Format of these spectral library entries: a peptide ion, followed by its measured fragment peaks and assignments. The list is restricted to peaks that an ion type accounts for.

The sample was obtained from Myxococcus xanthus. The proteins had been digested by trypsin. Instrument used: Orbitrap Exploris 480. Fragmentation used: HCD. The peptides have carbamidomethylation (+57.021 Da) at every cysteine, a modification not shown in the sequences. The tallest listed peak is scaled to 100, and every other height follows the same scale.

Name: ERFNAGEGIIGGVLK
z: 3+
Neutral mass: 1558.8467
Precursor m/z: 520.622
m/z (Th) | I | Ion
260.196 | 19 | y2
293.699 | 11 | y6²⁺
309.654 | 4 | b5²⁺
327.202 | 17 | int(IGGV)
329.653 | 5 | b6-NH3²⁺
416.286 | 9 | y4
422.683 | 7 | b8-NH3²⁺
431.196 | 5 | b8²⁺
473.309 | 68 | y5
529.252 | 4 | b4-H2O
547.262 | 17 | b4
586.392 | 100 | y6
590.306 | 8 | a5
618.296 | 13 | b5
647.325 | 4 | a6
657.312 | 4 | b6-H2O
675.320 | 32 | b6
699.476 | 9 | y7
756.498 | 39 | y8
776.364 | 5 | a7
804.362 | 27 | b7
833.391 | 6 | a8
843.375 | 5 | b8-H2O
861.383 | 80 | b8
885.544 | 6 | y9
946.469 | 11 | a9
974.469 | 22 | b9
Reliability: almost certain

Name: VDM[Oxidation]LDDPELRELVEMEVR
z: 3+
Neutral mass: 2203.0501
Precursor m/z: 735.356
m/z (Th) | I | Ion
263.070 | 17 | int(DM[Oxidation])
274.187 | 15 | y2
362.137 | 25 | b3
534.268 | 6 | y4
637.350 | 14 | y10²⁺
663.314 | 8 | y5
714.025 | 14 | precursor-CH4SO³⁺
750.397 | 100 | y12²⁺
762.374 | 8 | y6
807.909 | 28 | y13²⁺
865.424 | 52 | y14²⁺
921.965 | 48 | y15²⁺
1020.997 | 9 | y17-CH4SO²⁺
1021.498 | 12 | y17-CH4SO²⁺ 13C
1044.486 | 5 | y17-NH3²⁺
1052.995 | 22 | y17²⁺
Reliability: almost certain